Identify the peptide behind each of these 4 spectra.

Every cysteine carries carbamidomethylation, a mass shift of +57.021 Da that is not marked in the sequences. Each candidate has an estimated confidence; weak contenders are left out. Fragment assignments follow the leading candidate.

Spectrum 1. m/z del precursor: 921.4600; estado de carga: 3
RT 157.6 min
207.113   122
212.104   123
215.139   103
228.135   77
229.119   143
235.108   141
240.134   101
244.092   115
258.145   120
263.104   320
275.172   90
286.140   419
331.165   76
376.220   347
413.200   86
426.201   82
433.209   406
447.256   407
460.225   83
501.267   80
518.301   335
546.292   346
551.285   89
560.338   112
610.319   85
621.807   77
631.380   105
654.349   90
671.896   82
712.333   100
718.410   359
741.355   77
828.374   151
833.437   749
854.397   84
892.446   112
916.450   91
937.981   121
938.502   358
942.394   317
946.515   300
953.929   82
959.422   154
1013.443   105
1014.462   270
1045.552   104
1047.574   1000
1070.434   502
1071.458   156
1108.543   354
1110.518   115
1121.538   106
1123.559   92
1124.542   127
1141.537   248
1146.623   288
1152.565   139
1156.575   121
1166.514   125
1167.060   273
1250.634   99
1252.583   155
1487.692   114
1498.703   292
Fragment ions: y2 at 275.172 | y3 at 376.220 | y4 at 447.256 | y5 at 560.338 | y6 at 631.380 | y7 at 718.410 | y8 at 833.437 | y9 at 946.515 | y10 at 1047.574 | y20^2+ at 1108.543 | b2 at 263.104 | b4 at 433.209 | b5 at 546.292 | b10 at 1156.575 | b13 at 1487.692 | y2-NH3 at 258.145 | a2 at 235.108 | a5 at 518.301 | internal PN at 212.104 | internal TI at 215.139 | internal QV at 228.135 | internal DL at 229.119 | internal DQ at 244.092 | internal DLG at 286.140
Match: FDLGLPNRDQTDDQVTIDSALATQK picked at isotope +1
P(correct): 0.90
Alternative assignments: -
Bond coverage: 14 of 24 | Organism: Homo sapiens | Observed mass: 2761.358 Da (M+1 peak)

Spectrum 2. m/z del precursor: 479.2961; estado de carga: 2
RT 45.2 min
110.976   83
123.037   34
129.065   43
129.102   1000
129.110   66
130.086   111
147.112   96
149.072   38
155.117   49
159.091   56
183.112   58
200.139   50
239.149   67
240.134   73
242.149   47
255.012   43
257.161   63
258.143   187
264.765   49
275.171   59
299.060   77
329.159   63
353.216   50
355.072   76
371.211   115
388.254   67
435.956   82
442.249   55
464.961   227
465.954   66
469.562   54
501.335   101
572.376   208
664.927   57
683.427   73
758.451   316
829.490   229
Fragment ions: y1 at 147.112 | y2 at 275.171 | y3 at 388.254 | y4 at 501.335 | y5 at 572.376 | y6 at 758.451 | y7 at 829.490 | b2 at 200.139 | b6 at 683.427 | y1-H2O at 129.102 | y1-NH3 at 130.086 | y2-H2O at 257.161 | y2-NH3 at 258.143 | b2-NH3 at 183.112 | internal AWA at 329.159 | immonium W at 159.091
Match: KAWALLQK
P(correct): 0.99
Alternative assignments: -
Precursor error: -3.2 ppm | Bond coverage: 7 of 7 | Organism: Homo sapiens | Observed mass: 956.578 Da

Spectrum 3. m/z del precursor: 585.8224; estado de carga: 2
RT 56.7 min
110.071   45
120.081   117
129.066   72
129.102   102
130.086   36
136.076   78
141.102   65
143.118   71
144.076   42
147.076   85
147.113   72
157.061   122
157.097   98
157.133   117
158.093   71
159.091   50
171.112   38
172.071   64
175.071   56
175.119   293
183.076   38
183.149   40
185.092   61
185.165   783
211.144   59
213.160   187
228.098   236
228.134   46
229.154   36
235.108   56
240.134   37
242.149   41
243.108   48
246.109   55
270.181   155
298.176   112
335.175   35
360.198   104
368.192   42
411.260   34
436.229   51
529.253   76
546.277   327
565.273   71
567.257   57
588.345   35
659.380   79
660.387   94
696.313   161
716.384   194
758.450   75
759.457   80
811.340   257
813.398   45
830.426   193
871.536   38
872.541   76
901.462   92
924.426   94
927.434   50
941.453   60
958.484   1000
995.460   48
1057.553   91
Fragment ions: y1 at 175.119 | y3 at 360.198 | y4 at 546.277 | y6 at 716.384 | y7 at 830.426 | y8 at 901.462 | y9 at 958.484 | y10 at 1057.553 | b2 at 213.160 | b3 at 270.181 | y1-NH3 at 158.093 | y4-NH3 at 529.253 | y7-NH3 at 813.398 | y9-NH3 at 941.453 | a2 at 185.165 | internal GA at 129.066 | internal VG-CO at 129.102 | internal GI-CO at 143.118 | internal NG-CO at 144.076 | internal VG at 157.097 | internal GI at 171.112 | internal NG at 172.071 | internal VGA at 228.134 | internal GAN at 243.108 | immonium W at 159.091
Match: LVGANGIWGQR
P(correct): 0.99
Alternative assignments: -
Precursor error: -0.3 ppm | Bond coverage: 8 of 10 | Organism: Homo sapiens | Observed mass: 1169.630 Da

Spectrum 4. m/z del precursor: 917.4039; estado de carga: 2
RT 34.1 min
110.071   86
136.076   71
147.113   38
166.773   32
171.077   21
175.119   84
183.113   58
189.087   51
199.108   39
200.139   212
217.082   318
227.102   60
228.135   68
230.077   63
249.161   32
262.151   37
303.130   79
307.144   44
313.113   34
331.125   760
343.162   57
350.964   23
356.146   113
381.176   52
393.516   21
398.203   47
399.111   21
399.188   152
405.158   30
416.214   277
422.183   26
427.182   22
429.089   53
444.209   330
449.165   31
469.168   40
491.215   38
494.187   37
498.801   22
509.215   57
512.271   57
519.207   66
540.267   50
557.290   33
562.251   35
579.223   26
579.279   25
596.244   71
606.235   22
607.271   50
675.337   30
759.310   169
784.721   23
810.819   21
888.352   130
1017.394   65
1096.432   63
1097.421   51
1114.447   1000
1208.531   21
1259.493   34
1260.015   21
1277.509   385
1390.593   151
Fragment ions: y1 at 175.119 | y2 at 262.151 | y3 at 422.183 | y4 at 509.215 | y5 at 596.244 | y6 at 759.310 | y7 at 888.352 | y8 at 1017.394 | y9 at 1114.447 | y10 at 1277.509 | y11 at 1390.593 | b2 at 217.082 | b3 at 331.125 | b4 at 444.209 | b5 at 557.290 | y3-NH3 at 405.158 | y5-NH3 at 579.223 | y9-H2O at 1096.432 | y9-NH3 at 1097.421 | y10-H2O at 1259.493 | b3-H2O at 313.113 | b4-NH3 at 427.182 | b5-NH3 at 540.267 | a2 at 189.087 | a3 at 303.130 | a4 at 416.214 | internal PE-CO at 199.108 | internal NI-CO at 200.139 | internal PE at 227.102 | internal NI at 228.135 | internal DN at 230.077 | internal DNI at 343.162 | internal PEE at 356.146 | internal YPEE at 519.207 | immonium Y at 136.076
Match: TDNIIYPEEYSSCSR
P(correct): 0.99
Alternative assignments: -
Precursor error: +2.5 ppm | Bond coverage: 13 of 14 | Organism: Homo sapiens | Observed mass: 1832.793 Da

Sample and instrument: The sample was obtained from Homo sapiens. Fragmentation | HCD.